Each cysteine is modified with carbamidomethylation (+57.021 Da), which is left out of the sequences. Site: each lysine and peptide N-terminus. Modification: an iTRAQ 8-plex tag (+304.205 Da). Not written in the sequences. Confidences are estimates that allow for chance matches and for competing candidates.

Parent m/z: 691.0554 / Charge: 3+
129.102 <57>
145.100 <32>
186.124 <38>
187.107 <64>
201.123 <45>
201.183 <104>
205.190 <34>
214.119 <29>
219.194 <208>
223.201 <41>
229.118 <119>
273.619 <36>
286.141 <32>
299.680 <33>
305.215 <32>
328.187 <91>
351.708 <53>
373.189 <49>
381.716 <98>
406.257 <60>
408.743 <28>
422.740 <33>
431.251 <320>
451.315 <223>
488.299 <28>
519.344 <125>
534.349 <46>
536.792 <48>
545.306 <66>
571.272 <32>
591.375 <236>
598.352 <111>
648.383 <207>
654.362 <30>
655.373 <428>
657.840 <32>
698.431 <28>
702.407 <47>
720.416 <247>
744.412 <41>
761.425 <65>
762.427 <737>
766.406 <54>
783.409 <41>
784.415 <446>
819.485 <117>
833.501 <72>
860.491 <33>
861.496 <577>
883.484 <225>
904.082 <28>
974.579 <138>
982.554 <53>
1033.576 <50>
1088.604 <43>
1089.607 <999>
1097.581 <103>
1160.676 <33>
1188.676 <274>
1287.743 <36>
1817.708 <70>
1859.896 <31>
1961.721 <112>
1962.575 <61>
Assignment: TLENVLDVVEGM[Oxidation]K
Estimated confidence: very strong, 99%
Close rivals: n/a
Elemental formula: C76[13C]14H155N21[15N]2O29S
Calculated monoisotopic mass: 2070.1492 Da
Precursor mass error: -2.3 ppm
Intensity explained: 76%
Precursor neutral mass: 2070.144 Da
Residues whose order the peaks leave open: none
Assigned peaks:
- int NV-CO, 186.124
- int LD-CO, 201.123
- int NV, 214.119
- int LD, 229.118
- int VEG, 286.141
- y2^2+, 299.680
- tag ion, 305.215
- y3^2+, 328.187
- b1, 406.257
- y1, 451.315
- b2, 519.344
- y2-CH4SO, 534.349
- y3-CH4SO, 591.375
- y2, 598.352
- b3, 648.383
- y3, 655.373
- y4-CH4SO, 720.416
- b4-H2O, 744.412
- b4, 762.427
- y4-H2O, 766.406
- y4, 784.415
- y5-CH4SO, 819.485
- a5, 833.501
- b5, 861.496
- y5, 883.484
- b6, 974.579
- y6, 982.554
- y7-CH4SO, 1033.576
- b7, 1089.607
- y7, 1097.581
- a8, 1160.676
- b8, 1188.676
- b9, 1287.743

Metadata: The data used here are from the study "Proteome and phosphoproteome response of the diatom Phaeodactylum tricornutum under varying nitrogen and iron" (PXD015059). Sample origin: Phaeodactylum tricornutum. Sample conditions: material: cells; fraction: fraction 2. Instrument of acquisition: LTQ Orbitrap Velos.